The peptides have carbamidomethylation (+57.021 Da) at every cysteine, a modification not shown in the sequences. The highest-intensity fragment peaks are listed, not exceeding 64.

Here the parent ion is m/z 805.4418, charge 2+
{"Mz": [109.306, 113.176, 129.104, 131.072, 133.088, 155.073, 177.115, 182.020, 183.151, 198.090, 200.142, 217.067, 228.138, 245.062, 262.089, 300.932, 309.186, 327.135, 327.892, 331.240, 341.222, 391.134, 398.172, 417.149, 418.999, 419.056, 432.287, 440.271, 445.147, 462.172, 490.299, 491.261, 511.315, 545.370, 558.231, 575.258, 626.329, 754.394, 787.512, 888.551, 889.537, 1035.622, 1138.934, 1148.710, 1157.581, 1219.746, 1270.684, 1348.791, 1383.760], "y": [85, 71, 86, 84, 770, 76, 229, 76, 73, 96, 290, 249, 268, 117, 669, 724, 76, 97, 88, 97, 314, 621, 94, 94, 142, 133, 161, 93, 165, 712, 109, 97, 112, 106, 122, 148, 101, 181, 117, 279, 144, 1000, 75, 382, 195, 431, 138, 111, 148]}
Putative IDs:
  M(ox)NEAIFTEILTAIK [99%]
Calculated mass: 1608.8433 Da | Intensity explained: 51% | Bond coverage: 8 of 13 | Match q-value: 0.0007 | Source protein: DHH family phosphoesterase (CKN69_12335, A0A7Z8CWL4) | Protein's organism: Carnobacterium divergens | Order not fixed by the main ion series: M1-N2, T7-I9, A12-K14
Fragment matches:
* 129.104 = y1-H2O
* 198.090 = b2-CH4SO
* 245.062 = b2-NH3
* 262.089 = b2
* 327.135 = b3-CH4SO
* 331.240 = y3
* 391.134 = b3
* 398.172 = b4-CH4SO
* 432.287 = y4
* 445.147 = b4-NH3
* 462.172 = b4
* 545.370 = y5
* 558.231 = b5-NH3
* 575.258 = b5
* 888.551 = y8
* 1035.622 = y9
* 1148.710 = y10
* 1219.746 = y11
* 1348.791 = y12

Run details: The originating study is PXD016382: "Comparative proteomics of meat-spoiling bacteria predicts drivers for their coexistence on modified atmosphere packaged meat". Experimental condition: material: bacterial cells; medium: meat simulation medium; time: exponential growth phase. Enzyme: trypsin. Instrument: Q Exactive HF-X (fragmentation by HCD).